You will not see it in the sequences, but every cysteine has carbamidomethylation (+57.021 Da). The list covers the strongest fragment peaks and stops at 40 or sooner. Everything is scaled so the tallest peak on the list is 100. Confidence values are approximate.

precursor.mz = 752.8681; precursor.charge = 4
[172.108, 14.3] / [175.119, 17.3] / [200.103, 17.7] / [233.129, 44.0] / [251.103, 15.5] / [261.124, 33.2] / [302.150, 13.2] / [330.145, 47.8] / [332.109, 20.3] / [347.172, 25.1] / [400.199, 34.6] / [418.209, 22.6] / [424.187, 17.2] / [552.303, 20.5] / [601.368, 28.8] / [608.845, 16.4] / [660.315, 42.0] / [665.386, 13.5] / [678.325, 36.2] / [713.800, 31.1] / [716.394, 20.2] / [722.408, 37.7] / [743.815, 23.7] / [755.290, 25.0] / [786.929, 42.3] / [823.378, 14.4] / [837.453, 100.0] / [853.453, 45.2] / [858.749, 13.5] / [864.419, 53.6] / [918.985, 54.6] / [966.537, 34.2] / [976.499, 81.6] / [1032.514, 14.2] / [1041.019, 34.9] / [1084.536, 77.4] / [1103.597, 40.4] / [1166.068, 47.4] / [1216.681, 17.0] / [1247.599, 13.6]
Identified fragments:
y1 175.12
y5 601.37
y6 716.39
y7 853.45
y8 966.54
y9 1103.60
y9(2+) 552.30
y10 1216.68
y10(2+) 608.85
y11(2+) 665.39
y12(2+) 722.41
y13(2+) 786.93
y14(2+) 837.45
y15(2+) 918.99
y16(2+) 976.50
y17(2+) 1041.02
y18(2+) 1084.54
y19(2+) 1166.07
y20(2+) 1247.60
y21(3+) 864.42
b2 200.10
b3 347.17
b4 418.21
b6 678.33
y17-17(2+) 1032.51
b3-17 330.15
b4-18 400.20
b6-18 660.32
b7-18 823.38
a2 172.11
internal PY-28 233.13
internal YS 251.10
internal PY 261.12
internal SED 332.11
internal PYY 424.19
internal PYYSED 755.29
Possible sequences:
1. QAFAPYYSEDYTENLLHLHDAEIIR (0.99)
Molecular formula: C137H198N34O43 | Theoretical neutral mass: 3007.4352 Da | Precursor mass error: +2.7 ppm | Protein match: Protein regulator of cytokinesis 1 isoform X1 (Prc1, A0A9J7FMG0) | Precursor neutral mass: 3007.443 Da

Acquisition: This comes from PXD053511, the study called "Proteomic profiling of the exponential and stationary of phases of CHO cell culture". Species sampled: Cricetulus griseus. Conditions of this sample: strain: CHO-K1GS (non-antibody producing); material: cell pellet; medium: CD FortiCHO with 4 mM L-glutamine; treatment: cycloheximide before harvest; dose: 100 µg/ml for 5 min; time: 96 h (exponential phase). Digestion enzyme: trypsin. Run on Orbitrap Eclipse, fragmented with HCD.